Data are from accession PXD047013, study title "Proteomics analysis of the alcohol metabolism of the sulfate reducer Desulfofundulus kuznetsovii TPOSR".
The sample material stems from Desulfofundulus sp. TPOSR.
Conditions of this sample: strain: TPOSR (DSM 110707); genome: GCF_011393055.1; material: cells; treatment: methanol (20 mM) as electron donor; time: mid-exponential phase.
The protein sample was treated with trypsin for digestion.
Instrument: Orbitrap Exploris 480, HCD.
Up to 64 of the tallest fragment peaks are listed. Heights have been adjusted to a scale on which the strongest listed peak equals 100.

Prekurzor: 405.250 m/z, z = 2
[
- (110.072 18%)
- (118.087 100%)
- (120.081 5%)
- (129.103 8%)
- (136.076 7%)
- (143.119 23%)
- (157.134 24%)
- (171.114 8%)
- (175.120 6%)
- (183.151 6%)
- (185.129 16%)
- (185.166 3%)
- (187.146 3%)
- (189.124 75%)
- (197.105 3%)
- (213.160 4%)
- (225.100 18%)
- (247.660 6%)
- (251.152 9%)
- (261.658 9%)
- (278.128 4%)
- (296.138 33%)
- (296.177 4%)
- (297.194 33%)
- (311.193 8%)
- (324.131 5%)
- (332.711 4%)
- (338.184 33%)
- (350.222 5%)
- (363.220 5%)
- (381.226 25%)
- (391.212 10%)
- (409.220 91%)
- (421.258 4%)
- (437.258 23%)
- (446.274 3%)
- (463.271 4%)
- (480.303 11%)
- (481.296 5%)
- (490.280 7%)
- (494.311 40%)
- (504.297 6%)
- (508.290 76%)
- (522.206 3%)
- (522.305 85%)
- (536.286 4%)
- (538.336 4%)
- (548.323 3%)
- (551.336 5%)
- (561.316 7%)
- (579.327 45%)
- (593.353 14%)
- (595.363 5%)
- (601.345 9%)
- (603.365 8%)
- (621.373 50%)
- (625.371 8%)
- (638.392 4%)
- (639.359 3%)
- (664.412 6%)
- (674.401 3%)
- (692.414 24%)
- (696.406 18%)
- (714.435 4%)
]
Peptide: IASHLVAV (prob. 99%)
Modified residues: none | Formula: C37H64N10O10 | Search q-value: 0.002 | Source protein: NADH-quinone oxidoreductase subunit D (nuoD, A0A1M6KVT4) | Neutral mass: 808.485 Da | Residues the ladder does not order: none
What each peak is: {"imm. H": 110.072, "y1": 118.087, "a2": 157.134, "y2-H2O": 171.114, "b2": 185.129, "LV-CO internal": 185.166, "y2": 189.124, "SH-CO internal": 197.105, "LV internal": 213.160, "SH internal": 225.100, "HL internal": 251.152, "b5^2+": 261.658, "ASH-H2O internal": 278.128, "ASH internal": 296.138, "b6^2+": 311.193, "SHL internal": 338.184, "HLV internal": 350.222, "a4": 381.226, "b4-H2O": 391.212, "b4": 409.220, "HLVA internal": 421.258, "a5": 494.311, "b5-H2O": 504.297, "b5": 522.305, "y5": 538.336, "b6-H2O": 603.365, "b6": 621.373, "y6": 625.371, "b7-H2O": 674.401, "b7": 692.414, "y7": 696.406}